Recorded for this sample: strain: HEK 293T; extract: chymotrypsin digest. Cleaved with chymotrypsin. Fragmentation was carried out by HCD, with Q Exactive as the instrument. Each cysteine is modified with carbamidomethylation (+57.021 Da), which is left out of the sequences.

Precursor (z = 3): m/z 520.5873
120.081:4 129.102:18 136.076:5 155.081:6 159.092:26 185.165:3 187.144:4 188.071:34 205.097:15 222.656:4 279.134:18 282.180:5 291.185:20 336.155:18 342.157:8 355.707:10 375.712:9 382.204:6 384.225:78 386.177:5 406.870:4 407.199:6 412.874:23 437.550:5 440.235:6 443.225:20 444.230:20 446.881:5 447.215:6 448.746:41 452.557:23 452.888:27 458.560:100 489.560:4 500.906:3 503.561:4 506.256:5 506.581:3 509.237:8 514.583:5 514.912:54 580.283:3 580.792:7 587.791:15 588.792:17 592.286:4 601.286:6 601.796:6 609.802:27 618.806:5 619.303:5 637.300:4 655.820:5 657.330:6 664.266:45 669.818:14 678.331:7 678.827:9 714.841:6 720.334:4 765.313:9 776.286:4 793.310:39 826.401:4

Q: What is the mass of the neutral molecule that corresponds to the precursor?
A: Evaluating 3 × (m/z − 1.00728) gives 1558.740 Da.

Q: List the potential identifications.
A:
- NDRYDEIRRHW | 99%

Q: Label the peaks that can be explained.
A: 136.076: Imm-Y, 159.092: Imm-W, 205.097: y1, 342.157: y2, 375.712: y5-NH3^2, 384.225: y5^2, 386.177: b3, 440.235: y6-NH3^2, 444.230: y9^3, 448.746: y6^2, 506.256: y7^2, 514.583: prec-H2O^3, 514.912: prec-NH3^3, 587.791: y8^2, 601.286: b9-NH3^2, 609.802: b9^2, 657.330: y9-NH3^2, 664.266: b5, 669.818: b10-NH3^2, 678.331: b10^2, 678.827: b10^2 iso1, 714.841: y10-NH3^2, 765.313: a6, 776.286: b6-NH3, 793.310: b6